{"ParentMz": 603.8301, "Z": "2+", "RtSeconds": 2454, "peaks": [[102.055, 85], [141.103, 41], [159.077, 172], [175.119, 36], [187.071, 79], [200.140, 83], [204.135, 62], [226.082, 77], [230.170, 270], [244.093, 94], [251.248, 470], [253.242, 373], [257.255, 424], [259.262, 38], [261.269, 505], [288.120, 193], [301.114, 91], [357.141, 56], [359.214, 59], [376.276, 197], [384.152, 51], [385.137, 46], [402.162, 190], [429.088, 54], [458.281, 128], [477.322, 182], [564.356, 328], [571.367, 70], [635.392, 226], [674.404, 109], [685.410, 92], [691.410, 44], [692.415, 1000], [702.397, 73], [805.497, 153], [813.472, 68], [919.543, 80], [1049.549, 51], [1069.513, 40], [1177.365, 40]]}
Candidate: TGENIGASTK(tmt)
Confidence: 0.99
Lower-ranked matches: none
Molecular formula: C47[13C]4H88N13[15N]O19; Error: +0.1 ppm; Bonds covered: 8 of 9; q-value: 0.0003; Source protein: PLAT domain-containing protein (MGAL_10B034120, A0A8B6ER29); Species: Mytilus galloprovincialis; Precursor neutral mass: 1205.646 Da; Residues whose order the peaks leave open: T1-G2
Peak annotations:
- 376.276: y1
- 477.322: y2
- 564.356: y3
- 635.392: y4
- 692.415: y5
- 805.497: y6
- 919.543: y7
- 159.077: b2
- 288.120: b3
- 402.162: b4
- 674.404: y5-H2O
- 384.152: b4-H2O
- 385.137: b4-NH3
- 187.071: internal GE
- 226.082: internal EN-H2O
- 244.093: internal EN
- 301.114: internal GEN
- 102.055: immonium E
- 230.170: tag ion

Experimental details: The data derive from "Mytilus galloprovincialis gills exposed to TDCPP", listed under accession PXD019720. Species sampled: Mytilus galloprovincialis. Sample details: run type: fraction series; material: gills; mixed conditions: control, solvent control (acetone) and TDCPP 10 µg/L at 7 and 28 days; extract: high pH reversed-phase peptide fraction; fraction: fraction 1. Proteins were proteolysed with trypsin. For these measurements the instrument was LTQ Orbitrap Elite.